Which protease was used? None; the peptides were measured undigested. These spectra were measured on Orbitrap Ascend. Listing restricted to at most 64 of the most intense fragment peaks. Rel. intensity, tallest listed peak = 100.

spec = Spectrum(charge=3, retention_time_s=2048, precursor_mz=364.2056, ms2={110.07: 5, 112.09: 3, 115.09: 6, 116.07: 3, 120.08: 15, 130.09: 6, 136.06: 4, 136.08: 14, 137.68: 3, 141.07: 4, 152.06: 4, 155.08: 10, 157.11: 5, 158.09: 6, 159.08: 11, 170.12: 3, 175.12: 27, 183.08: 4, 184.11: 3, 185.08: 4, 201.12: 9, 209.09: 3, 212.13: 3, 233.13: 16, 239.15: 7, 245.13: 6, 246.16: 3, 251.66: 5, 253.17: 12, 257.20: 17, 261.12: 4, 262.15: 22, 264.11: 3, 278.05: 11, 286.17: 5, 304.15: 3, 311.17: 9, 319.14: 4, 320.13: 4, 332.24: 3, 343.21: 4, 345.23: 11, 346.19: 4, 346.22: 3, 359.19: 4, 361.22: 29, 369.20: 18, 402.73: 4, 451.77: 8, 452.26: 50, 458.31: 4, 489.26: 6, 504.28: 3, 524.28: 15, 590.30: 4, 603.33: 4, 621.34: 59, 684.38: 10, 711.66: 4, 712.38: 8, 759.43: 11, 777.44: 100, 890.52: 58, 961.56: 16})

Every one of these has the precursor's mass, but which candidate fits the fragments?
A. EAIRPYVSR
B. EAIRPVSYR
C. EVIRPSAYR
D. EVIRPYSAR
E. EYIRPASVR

Choose A, EAIRPYVSR. The b and y ions that match come to 9 for A, 7 for B, 2 for C, 3 for D and 4 for E.

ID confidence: secure
Peaks accounted for: 112.09 -> R-NH3 immonium, 136.08 -> Y immonium, 157.11 -> y(1)-H2O, 158.09 -> y(1)-NH3, 175.12 -> y(1), 183.08 -> b(2)-H2O, 233.13 -> internal-PY-CO, 245.13 -> y(2)-NH3, 261.12 -> internal-PY, 262.15 -> y(2), 311.17 -> y(5)^2, 343.21 -> y(3)-H2O, 361.22 -> y(3), 452.26 -> b(4)-H2O, 524.28 -> y(4), 603.33 -> y(5)-H2O, 621.34 -> y(5), 712.38 -> b(6)-H2O, 759.43 -> y(6)-H2O, 777.44 -> y(6), 890.52 -> y(7), 961.56 -> y(8)